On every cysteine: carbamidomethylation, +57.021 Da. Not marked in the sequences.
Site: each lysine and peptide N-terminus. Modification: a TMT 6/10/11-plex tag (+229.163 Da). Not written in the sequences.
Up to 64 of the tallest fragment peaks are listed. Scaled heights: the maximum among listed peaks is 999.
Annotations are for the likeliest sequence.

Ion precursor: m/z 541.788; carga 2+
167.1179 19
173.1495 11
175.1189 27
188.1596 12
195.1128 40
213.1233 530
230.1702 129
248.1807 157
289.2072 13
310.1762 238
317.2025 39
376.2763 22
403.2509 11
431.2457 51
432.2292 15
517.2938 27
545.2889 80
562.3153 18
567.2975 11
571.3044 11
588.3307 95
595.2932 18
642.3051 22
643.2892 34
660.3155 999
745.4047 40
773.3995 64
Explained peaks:
mz,ion
213.1233,y2 +PP
310.1762,y3 +P
317.2025,b1 +S
431.2457,b2 +N
545.2889,b3 +N
660.3155,b4 +D
773.3995,b5 +I
195.1128,y2-H2O
642.3051,b4-H2O
643.2892,b4-NH3
289.2072,a1
403.2509,a2
517.2938,a3
745.4047,a5
230.1702,cleaved tag
Suggested sequence: SNNDIPPP (0.99)
Calculated monoisotopic mass: 1081.5607 Da | Share of listed intensity explained: 85% | Source protein: Ataxin-10 (Atxn10, Q9ER24) | Protein's organism: Rattus norvegicus | Precursor neutral mass: 1081.561 Da | Stretches of unproven order: none

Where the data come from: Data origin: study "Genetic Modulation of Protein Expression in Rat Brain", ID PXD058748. Source organism: Rattus norvegicus. Recorded for this sample: material: whole brain. Proteins were proteolysed with trypsin. Instrument and fragmentation method: Orbitrap Fusion, HCD.